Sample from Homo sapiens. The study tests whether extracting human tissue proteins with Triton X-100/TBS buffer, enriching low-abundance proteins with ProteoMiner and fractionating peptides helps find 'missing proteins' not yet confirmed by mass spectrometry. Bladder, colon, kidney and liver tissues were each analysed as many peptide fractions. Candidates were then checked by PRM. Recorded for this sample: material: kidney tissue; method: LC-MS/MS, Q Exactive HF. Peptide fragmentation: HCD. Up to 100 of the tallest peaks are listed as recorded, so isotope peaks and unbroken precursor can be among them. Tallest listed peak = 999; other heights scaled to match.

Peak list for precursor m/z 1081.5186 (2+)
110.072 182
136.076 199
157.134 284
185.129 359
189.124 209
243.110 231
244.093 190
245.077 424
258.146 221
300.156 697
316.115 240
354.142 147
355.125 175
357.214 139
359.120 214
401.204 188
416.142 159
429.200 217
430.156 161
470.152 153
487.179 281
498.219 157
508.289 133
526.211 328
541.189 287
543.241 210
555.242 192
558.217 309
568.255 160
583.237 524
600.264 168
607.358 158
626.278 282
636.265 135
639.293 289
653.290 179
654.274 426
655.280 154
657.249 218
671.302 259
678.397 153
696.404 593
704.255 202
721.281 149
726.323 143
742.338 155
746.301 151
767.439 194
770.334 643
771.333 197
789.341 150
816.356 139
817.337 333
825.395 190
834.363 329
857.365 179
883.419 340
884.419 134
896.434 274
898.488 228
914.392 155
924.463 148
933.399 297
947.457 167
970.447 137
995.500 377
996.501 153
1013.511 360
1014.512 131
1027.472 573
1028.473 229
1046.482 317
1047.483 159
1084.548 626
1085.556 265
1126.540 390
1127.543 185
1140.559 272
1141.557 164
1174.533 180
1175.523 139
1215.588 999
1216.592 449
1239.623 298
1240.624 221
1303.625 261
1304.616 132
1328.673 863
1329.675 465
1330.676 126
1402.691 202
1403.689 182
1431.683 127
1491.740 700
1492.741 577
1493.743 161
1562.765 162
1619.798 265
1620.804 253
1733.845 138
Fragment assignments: 189.124: y2, 696.404: y7, 767.439: y8, 898.488: y9, 1013.511: y10, 1084.548: y11, 1215.588: y12, 1328.673: y13, 1491.740: y14, 1562.765: y15, 1619.798: y16, 1733.845: y17, 185.129: b2, 300.156: b3, 429.200: b4, 543.241: b5, 600.264: b6, 671.302: b7, 834.363: b8, 947.457: b9, 678.397: y7-H2O, 995.500: y10-H2O, 526.211: b5-NH3, 583.237: b6-NH3, 653.290: b7-H2O, 654.274: b7-NH3, 816.356: b8-H2O, 817.337: b8-NH3, 157.134: a2, 401.204: a4, 243.110: int(NGA), 244.093: int(EN), 245.077: int(DE), 258.146: int(ISG), 316.115: int(ADE), 357.214: int(SGLV), 359.120: int(DEN), 416.142: int(DENG), 430.156: int(ADEN), 110.072: immonium H, 136.076: immonium Y, 655.280: b7-NH3 isotope, 996.501: y10-H2O isotope, 1014.512: y10 isotope, 1085.556: y11 isotope, 1216.592: y12 isotope, 1329.675: y13 isotope, 1330.676: y13 2nd isotope, 1492.741: y14 isotope, 1493.743: y14 2nd isotope, 1620.804: y16 isotope
Top hit: IADENGAYLMADMAHISGLVA
Probability: 99%
Chemical formula: C93H148N24O31S2
Monoisotopic mass: 2161.0184 Da
Precursor mass error: +2.0 ppm
Matched intensity: 59%
Backbone bonds with an ion: 14 of 20
From protein: Serine hydroxymethyltransferase, cytosolic (SHMT1, P34896)
Neutral mass: 2161.023 Da
Order not shown by the fragments: I1-A2, H15-L19, V20-A21